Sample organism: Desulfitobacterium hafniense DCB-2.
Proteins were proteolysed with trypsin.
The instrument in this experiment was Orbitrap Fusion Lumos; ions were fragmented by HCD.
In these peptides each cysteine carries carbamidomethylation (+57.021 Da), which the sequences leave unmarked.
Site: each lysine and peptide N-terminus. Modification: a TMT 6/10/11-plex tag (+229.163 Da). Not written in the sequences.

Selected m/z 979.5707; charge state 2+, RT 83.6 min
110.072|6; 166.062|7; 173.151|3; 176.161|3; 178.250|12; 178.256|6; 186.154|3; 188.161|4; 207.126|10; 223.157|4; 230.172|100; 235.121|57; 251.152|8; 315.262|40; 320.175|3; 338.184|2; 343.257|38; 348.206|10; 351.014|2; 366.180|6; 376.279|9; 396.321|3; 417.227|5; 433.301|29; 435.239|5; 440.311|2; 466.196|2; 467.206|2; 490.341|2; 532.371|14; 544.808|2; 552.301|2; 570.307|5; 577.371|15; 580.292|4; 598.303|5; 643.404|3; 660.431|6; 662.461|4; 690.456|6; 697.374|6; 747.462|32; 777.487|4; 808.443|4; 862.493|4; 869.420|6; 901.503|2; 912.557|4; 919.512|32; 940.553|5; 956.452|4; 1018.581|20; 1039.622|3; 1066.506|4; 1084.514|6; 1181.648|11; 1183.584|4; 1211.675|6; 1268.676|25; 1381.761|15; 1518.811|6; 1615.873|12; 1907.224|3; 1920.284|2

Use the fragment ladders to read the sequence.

With a charge of 2+, the precursor at m/z 979.5707 amounts to 1957.127 Da as a neutral molecule.

y series | from C-terminus | start H2O + H+ (19.018):
y1 376.279: +357.261 = K(+229.16)
y2 433.301: +57.022 = G
y3 532.371: +99.070 = V
y4 660.431: +128.060 = Q
y5 747.462: +87.031 = S
y6 862.493: +115.031 = D
y7 919.512: +57.019 = G
y8 1018.581: +99.069 = V
y9 1181.648: +163.067 = Y
y10 1268.676: +87.028 = S
y11 1381.761: +113.085 = L/I
y12 1518.811: +137.050 = H
y13 1615.873: +97.062 = P
Subtract the last y ion from the whole peptide (MH+): 342.26 = L/I with the terminal +229.16

The b series is read from the N-terminus and starts from a proton (1.007):
b1 343.257: +342.250 = L/I with the terminal +229.16
b2 440.311: +97.054 = P
b3 577.371: +137.060 = H
b4 690.456: +113.085 = L/I
b5 777.487: +87.031 = S
b6 940.553: +163.066 = Y
b7 1039.622: +99.069 = V
b9 1211.675: +172.053 = tentatively D + G, order unknown

Peptide match IPHLSYVGDSQVGK; calc. mass 1957.104 Da. The ladders do not distinguish L from I.

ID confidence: 99%
Fragment annotation:
H immonium	110.072
int PH-CO	207.126
int HL-CO	223.157
whole tag	230.172
int PH	235.121
int HL	251.152
a1	315.262
int HLS-H2O	320.175
int HLS	338.184
b1	343.257
int PHL	348.206
y1	376.279
y2	433.301
int PHLS	435.239
b2	440.311
y3	532.371
b3	577.371
int PHLSY	598.303
y4-NH3	643.404
y4	660.431
a4	662.461
b4	690.456
int PHLSYV	697.374
y5	747.462
b5	777.487
y13++	808.443
y6	862.493
y7-H2O	901.503
a6	912.557
y7	919.512
b6	940.553
y8	1018.581
b7	1039.622
y9	1181.648
b9	1211.675
y10	1268.676
y11	1381.761
y12	1518.811
y13	1615.873